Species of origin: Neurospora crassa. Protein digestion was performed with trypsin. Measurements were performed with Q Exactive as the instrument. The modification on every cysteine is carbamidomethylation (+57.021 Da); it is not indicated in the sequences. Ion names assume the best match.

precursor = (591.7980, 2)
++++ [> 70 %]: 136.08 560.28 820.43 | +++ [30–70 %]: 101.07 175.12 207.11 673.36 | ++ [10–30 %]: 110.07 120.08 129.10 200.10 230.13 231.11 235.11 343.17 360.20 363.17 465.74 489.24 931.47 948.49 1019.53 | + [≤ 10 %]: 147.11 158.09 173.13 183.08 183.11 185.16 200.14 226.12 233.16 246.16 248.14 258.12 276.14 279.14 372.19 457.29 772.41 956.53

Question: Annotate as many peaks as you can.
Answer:
Imm-Q	101.07
Imm-F	120.08
Imm-Y	136.08
y1-17	158.09
y1	175.12
int. AQ	200.10
a2	207.11
b2	235.11
y2	246.16
int. QF-28	248.14
int. QF	276.14
y3-17	343.17
y3	360.20
b3	363.17
y8-18^2+	465.74
y4	489.24
y5	560.28
y6	673.36
y7	820.43
y8-17	931.47
y8	948.49
y9	1019.53

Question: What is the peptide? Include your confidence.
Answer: YAQFLAENAR, probability 99%

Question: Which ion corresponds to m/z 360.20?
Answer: The annotation at m/z 360.20 is y3, which stands for the last 3 residues (NAR), charge 1+.